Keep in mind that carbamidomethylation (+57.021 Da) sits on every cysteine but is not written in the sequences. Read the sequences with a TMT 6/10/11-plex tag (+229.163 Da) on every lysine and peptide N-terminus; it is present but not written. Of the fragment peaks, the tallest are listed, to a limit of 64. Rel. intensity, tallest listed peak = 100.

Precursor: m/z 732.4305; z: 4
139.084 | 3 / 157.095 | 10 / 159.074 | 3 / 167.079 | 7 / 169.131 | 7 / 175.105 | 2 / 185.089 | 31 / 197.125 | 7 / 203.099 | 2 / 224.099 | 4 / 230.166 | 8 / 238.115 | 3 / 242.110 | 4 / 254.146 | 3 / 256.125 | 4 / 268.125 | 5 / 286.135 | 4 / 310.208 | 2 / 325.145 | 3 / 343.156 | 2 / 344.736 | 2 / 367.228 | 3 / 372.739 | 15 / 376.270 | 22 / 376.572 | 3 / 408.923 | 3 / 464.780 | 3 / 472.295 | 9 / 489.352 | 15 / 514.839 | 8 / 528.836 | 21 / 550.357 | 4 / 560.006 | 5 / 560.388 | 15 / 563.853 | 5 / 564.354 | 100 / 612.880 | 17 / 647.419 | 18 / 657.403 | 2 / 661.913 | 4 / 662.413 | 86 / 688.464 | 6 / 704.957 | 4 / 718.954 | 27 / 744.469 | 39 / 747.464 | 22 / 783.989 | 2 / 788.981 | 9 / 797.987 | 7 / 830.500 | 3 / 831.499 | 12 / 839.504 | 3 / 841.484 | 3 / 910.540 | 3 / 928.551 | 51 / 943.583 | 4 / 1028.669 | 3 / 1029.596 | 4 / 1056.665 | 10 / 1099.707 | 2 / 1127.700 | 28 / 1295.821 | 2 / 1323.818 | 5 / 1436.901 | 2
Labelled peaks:
- 376.270: y1+
- 489.352: y2+
- 560.388: y3+
- 647.419: y4+
- 744.469: y5+
- 372.739: y5++
- 831.499: y6+
- 928.551: y7+
- 464.780: y7++
- 1029.596: y8+
- 688.464: b2+
- 344.736: b2++
- 943.583: b5+
- 472.295: b5++
- 1056.665: b6+
- 528.836: b6++
- 1127.700: b7+
- 564.354: b7++
- 612.880: b8++
- 1323.818: b9+
- 662.413: b9++
- 1436.901: b10+
- 718.954: b10++
- 747.464: b11++
- 797.987: b12++
- 910.540: y7-H2O+
- 788.981: b12-H2O++
- 839.504: b13-H2O++
- 1028.669: a6+
- 1099.707: a7+
- 1295.821: a9+
- 157.095: int(PS-CO)
- 159.074: int(AS)
- 167.079: int(PS-H2O)
- 169.131: int(PV-CO)
- 175.105: int(TT-CO)
- 185.089: int(PS)
- 197.125: int(PV)
- 203.099: int(TT)
- 238.115: int(PAS-H2O)
- 256.125: int(PAS)
- 268.125: int(TPS-H2O)
- 286.135: int(TPS)
- 310.208: int(PVL)
- 343.156: int(SPSA)
- 367.228: int(PVLG)
- 230.166: intact tag
Call: TKPASLAPVLGTTTTTPSPSAIK (firm, 99%)
Calculated mass: 2925.7359 Da
Precursor mass error: -14.7 ppm
Intensity explained: 91%
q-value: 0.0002
Protein match: Papillary Renal Cell carcinoma (Translocation-associated) (Prcc, Q9EQC8)
Protein positions: 224-246
Species: Mus musculus
Observed mass: 2925.693 Da
Order taken from the database: T1-K2, P3-S5

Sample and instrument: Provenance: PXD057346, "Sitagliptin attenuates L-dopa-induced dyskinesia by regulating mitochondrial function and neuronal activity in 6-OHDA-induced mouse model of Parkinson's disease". organism=Mus musculus. Striatal proteins digested on S-Trap with trypsin/LysC, TMT 11-plex labelled, pooled, high-pH reversed-phase fractionated into 24 fractions; nanoLC on C18 with Orbitrap Exploris 240 plus FAIMS Pro (CV -45/-60), HCD MS/MS. The proteins underwent trypsin digestion. Spectra were acquired by HCD fragmentation; the instrument was Orbitrap Exploris 240.